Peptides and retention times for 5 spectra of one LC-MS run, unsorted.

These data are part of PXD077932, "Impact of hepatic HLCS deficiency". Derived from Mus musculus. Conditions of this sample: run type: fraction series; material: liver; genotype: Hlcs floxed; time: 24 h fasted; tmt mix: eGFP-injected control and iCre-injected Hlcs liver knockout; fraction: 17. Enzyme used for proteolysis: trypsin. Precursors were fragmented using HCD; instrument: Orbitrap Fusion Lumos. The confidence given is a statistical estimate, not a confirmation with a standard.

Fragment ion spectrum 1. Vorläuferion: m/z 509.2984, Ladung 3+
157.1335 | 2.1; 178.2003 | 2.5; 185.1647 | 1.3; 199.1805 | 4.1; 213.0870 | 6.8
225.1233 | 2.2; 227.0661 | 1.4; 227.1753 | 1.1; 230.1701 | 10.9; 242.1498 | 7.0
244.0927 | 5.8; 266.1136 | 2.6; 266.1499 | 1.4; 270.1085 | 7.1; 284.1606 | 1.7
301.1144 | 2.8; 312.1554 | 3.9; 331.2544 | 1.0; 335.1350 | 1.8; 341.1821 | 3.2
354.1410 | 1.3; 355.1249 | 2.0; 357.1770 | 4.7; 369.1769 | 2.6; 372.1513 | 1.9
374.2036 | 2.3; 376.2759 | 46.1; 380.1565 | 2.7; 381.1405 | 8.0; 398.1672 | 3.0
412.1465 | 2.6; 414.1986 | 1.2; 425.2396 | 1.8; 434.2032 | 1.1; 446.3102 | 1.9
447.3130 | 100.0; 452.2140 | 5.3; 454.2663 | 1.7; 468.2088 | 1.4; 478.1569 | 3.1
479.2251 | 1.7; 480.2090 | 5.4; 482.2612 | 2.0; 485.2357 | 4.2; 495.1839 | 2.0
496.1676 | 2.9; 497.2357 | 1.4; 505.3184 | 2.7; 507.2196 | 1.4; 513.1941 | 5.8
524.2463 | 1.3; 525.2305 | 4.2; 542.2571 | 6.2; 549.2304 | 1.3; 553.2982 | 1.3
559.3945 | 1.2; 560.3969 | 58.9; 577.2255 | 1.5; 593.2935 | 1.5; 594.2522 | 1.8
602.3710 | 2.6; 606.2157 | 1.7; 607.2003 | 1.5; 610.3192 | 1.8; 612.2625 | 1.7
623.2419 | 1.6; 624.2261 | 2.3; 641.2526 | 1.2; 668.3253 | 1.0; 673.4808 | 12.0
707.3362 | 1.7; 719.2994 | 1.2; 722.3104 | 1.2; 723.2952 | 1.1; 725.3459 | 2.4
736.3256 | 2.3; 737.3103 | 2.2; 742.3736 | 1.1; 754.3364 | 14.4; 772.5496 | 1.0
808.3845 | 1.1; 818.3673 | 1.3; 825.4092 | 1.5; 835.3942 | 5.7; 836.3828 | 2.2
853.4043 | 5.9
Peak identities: 376.2759: y1 +K(+229.16) | 447.3130: y2 +A | 560.3969: y3 +L | 673.4808: y4 +L | 772.5496: y5 +V | 242.1498: b2 +LQ | 357.1770: b3 +D | 485.2357: b4 +Q | 542.2571: b5 +G | 754.3364: b7 +PD | 853.4043: b8 +V | 225.1233: b2-NH3 | 468.2088: b4-NH3 | 524.2463: b5-H2O | 525.2305: b5-NH3 | 736.3256: b7-H2O | 737.3103: b7-NH3 | 835.3942: b8-H2O | 836.3828: b8-NH3 | 825.4092: a8 | 199.1805: int LL-CO | 213.0870: int PD | 227.1753: int LL | 244.0927: int QD | 270.1085: int GPD | 301.1144: int DQG | 312.1554: int PDV | 369.1769: int GPDV | 372.1513: int QDQ | 398.1672: int DQGP | 425.2396: int PDVL | 230.1701: whole tag
Top candidate: LQDQGPDVLLAK(+229.16)
Confidence: 99%
RT (min): 55.9

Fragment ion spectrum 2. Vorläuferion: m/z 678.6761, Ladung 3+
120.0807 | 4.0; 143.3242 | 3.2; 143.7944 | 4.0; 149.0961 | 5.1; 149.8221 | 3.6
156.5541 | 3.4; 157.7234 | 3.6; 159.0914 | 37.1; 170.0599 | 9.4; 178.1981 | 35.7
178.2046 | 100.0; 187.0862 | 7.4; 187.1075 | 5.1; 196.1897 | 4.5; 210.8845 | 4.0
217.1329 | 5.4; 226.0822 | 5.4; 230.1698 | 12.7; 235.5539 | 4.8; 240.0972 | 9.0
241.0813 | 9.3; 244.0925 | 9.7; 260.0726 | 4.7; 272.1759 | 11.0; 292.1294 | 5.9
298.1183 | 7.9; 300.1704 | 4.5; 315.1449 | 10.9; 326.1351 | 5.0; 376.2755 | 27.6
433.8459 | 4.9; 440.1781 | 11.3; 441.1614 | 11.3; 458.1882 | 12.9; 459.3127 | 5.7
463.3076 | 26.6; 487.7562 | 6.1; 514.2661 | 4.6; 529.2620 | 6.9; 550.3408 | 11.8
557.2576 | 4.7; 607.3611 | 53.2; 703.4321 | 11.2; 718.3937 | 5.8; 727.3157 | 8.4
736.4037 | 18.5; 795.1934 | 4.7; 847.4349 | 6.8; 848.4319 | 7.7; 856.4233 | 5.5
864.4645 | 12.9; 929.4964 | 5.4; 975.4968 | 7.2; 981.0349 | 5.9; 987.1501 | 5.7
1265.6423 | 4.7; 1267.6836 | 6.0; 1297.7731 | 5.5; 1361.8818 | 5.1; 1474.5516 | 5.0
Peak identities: 376.2755: y1 +K(+229.16) | 463.3076: y2 +S | 550.3408: y3 +S | 607.3611: y4 +G | 736.4037: y5 +E | 864.4645: y6 +Q | 244.0925: b2 +QD | 458.1882: b4 +VD | 557.2576: b5 +V | 856.4233: b7 +WL | 718.3937: y5-H2O | 847.4349: y6-NH3 | 975.4968: y7-NH3 | 487.7562: y7-H2O++ | 226.0822: b2-H2O | 326.1351: b3-NH3 | 440.1781: b4-H2O | 441.1614: b4-NH3 | 529.2620: a5 | 272.1759: int WL-CO | 300.1704: int WL | 315.1449: int WQ | 514.2661: int DVWL | 159.0914: immonium W | 230.1698: whole tag
Top candidate: QDVDVWLWQQEGSSK(+229.16)
Confidence: 99%
RT (min): 86.4

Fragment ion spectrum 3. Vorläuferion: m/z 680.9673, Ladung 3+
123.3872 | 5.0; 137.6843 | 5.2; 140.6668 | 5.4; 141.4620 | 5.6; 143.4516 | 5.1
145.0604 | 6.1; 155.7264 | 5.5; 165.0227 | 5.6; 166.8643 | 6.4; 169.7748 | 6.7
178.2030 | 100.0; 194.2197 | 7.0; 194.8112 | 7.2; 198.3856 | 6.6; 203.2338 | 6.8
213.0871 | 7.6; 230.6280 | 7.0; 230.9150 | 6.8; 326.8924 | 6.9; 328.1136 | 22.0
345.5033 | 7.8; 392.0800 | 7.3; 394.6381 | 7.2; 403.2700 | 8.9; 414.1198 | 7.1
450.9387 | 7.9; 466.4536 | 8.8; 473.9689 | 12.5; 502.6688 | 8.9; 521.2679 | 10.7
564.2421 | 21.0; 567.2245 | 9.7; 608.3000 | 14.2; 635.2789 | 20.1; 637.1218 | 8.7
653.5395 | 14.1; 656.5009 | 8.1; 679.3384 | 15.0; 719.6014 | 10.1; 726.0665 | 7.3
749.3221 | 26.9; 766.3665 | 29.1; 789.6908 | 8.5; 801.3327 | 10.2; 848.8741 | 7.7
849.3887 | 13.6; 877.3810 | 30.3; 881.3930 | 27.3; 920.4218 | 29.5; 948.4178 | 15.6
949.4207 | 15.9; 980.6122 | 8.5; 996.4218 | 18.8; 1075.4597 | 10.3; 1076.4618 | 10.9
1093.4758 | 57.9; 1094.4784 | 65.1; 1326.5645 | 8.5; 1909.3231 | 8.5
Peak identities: 521.2679: y5 | 608.3000: y6 +S | 679.3384: y7 +A | 766.3665: y8 +S | 881.3930: y9 +D | 996.4218: y10 +D | 1093.4758: y11 +P | 564.2421: b4 | 635.2789: b5 +A | 749.3221: b6 +N | 877.3810: b7 +Q | 948.4178: b8 +A | 1075.4597: y11-H2O | 849.3887: a7 | 920.4218: a8 | 328.1136: int PDD | 949.4207: b8 isotope | 1076.4618: y11-H2O isotope | 1094.4784: y11 isotope
Top candidate: YREDANQAPDDSASTTGSR
Confidence: 99%
RT (min): 14.2

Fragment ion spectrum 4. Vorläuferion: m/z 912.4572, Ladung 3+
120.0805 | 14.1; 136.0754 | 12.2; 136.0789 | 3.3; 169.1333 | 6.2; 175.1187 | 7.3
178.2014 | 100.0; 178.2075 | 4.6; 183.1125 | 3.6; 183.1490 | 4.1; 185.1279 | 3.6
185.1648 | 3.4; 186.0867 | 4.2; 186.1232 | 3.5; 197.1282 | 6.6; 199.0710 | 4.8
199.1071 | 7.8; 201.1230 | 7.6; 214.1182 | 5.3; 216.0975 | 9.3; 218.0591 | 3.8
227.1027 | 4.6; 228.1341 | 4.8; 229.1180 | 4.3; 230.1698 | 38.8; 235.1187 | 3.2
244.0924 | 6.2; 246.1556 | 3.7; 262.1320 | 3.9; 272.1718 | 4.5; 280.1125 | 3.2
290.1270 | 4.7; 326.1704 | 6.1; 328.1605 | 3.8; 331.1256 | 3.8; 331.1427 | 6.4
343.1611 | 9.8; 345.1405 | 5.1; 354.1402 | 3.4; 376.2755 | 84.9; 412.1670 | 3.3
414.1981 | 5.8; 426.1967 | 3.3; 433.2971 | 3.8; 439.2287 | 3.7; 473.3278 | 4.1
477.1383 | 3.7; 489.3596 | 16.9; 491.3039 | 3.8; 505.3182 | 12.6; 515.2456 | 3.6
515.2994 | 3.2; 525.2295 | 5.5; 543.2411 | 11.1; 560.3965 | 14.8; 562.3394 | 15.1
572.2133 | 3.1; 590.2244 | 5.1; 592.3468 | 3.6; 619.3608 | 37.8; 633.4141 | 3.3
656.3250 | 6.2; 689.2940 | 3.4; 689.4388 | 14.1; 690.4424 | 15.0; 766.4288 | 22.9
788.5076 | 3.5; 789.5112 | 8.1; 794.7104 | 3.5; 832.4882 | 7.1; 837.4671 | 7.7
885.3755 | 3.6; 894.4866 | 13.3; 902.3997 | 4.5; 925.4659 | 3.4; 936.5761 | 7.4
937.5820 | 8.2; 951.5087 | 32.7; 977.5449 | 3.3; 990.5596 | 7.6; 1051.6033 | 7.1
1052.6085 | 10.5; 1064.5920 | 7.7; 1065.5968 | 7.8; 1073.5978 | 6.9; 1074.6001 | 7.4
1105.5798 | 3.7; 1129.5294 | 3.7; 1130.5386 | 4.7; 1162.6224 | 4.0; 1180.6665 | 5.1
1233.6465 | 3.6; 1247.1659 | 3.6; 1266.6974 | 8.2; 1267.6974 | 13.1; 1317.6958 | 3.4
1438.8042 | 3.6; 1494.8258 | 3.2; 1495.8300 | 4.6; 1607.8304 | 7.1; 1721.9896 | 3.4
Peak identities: 376.2755: y1 +K(+229.16) | 505.3182: y2 +E | 562.3394: y3 +G | 619.3608: y4 +G | 766.4288: y5 +F | 837.4671: y6 +A | 894.4866: y7 +G | 951.5087: y8 +G | 1064.5920: y9 +I | 477.1383: b5 | 590.2244: b6 +I | 689.2940: b7 +V | 902.3997: b9 +NV | 1129.5294: b11 +NI | 572.2133: b6-H2O | 885.3755: b9-NH3 | 186.0867: int GGA | 216.0975: int SGA | 228.1341: int IGG | 244.0924: int GGE | 328.1605: int NVN | 331.1427: int C(+57.02)GI | 343.1611: int PTSG | 345.1405: int SGAE | 414.1981: int PTSGA | 543.2411: int PTSGAE | 120.0805: immonium F | 230.1698: whole tag | 1065.5968: y9 isotope | 1130.5386: b11 isotope
Top candidate: GSDC(+57.02)GIVNVNIPTSGAEIGGAFGGEK(+229.16)
Confidence: 99%
RT (min): 63.9

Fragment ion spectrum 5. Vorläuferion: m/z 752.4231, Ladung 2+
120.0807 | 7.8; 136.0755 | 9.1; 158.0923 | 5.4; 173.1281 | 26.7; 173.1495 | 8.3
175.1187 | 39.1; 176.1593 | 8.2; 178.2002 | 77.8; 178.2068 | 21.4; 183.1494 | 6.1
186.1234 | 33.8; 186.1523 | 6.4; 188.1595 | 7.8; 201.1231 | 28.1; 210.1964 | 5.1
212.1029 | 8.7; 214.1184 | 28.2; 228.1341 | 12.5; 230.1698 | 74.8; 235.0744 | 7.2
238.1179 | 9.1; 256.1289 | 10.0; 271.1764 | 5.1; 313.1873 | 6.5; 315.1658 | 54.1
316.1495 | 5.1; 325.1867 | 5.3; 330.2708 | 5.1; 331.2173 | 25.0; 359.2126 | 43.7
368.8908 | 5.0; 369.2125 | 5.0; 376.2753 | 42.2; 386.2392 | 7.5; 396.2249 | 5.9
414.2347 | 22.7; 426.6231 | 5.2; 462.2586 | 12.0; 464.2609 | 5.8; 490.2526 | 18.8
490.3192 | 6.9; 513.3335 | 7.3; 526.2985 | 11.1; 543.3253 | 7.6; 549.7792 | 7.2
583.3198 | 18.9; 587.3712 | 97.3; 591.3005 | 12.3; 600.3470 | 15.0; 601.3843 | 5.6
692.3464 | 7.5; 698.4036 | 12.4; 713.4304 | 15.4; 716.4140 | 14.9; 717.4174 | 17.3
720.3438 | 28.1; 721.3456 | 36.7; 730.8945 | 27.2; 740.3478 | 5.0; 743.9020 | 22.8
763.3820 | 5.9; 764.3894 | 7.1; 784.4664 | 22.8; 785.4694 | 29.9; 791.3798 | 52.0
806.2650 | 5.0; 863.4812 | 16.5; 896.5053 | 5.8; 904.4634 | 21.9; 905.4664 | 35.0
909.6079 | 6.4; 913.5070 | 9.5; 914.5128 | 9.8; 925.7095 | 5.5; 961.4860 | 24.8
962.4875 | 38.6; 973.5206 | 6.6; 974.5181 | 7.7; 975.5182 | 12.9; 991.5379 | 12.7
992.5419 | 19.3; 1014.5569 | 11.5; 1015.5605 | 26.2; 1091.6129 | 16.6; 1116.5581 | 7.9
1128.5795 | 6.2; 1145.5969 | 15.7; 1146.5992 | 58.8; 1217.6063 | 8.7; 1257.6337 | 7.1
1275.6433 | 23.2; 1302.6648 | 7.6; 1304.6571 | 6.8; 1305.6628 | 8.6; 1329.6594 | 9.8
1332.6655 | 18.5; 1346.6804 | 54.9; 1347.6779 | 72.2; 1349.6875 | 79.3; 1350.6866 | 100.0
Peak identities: 376.2753: y1 +K(+229.16) | 490.3192: y2 +N | 587.3712: y3 +P | 716.4140: y4 +E | 863.4812: y5 +F | 991.5379: y6 +Q | 201.1231: b2 +TV | 315.1658: b3 +N | 414.2347: b4 +V | 698.4036: y4-H2O | 973.5206: y6-H2O | 974.5181: y6-NH3 | 396.2249: b4-H2O | 173.1281: a2 | 386.2392: a4 | 743.9020: precursor-NH3++ | 120.0807: immonium F | 230.1698: whole tag
Top candidate: TVNVVQFEPNK(+229.16)
Confidence: 99%
RT (min): 52.3